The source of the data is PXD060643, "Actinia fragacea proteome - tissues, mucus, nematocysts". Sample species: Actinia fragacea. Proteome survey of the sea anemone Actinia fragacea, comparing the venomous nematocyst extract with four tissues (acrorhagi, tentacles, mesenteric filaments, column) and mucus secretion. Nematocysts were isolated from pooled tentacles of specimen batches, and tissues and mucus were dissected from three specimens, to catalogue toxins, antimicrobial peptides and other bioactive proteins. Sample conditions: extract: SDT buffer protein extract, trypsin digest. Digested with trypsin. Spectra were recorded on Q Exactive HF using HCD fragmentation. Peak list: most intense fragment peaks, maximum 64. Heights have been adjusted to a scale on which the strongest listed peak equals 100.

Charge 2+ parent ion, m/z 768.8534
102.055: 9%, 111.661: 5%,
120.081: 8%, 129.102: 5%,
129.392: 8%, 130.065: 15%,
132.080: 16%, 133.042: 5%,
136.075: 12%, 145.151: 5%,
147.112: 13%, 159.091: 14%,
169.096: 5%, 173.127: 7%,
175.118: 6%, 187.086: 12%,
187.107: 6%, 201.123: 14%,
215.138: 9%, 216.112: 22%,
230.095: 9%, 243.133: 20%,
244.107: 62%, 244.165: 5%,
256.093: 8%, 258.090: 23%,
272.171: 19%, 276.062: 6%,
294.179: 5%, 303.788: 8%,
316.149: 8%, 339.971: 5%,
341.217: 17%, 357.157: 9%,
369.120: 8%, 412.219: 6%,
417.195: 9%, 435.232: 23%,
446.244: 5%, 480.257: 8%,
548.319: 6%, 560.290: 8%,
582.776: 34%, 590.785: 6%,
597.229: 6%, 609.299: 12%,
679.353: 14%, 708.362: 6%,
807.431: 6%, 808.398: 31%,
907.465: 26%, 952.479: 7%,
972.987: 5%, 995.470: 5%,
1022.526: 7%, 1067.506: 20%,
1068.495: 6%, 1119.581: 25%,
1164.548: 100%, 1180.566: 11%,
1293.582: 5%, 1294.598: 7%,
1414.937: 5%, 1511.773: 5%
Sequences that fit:
1. GWEPC(cam)VEMLYPR 99%
Chemical formula: C69H101N17O19S2
Precursor mass error: +1.4 ppm
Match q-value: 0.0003
Measured neutral mass: 1535.692 Da
Cleavage: one end was not made by the enzyme
Peak assignments: 175.118: y1, 272.171: y2, 435.232: y3, 548.319: y4, 679.353: y5, 808.398: y6, 907.465: y7, 1067.506: y8, 1164.548: y9, 582.776: y9(2+), 1293.582: y10, 244.107: b2, 216.112: a2, 230.095: int(PC(cam)-28), 258.090: int(PC(cam)), 357.157: int(PC(cam)V), 102.055: immonium E, 133.042: immonium C(cam), 136.075: immonium Y, 159.091: immonium W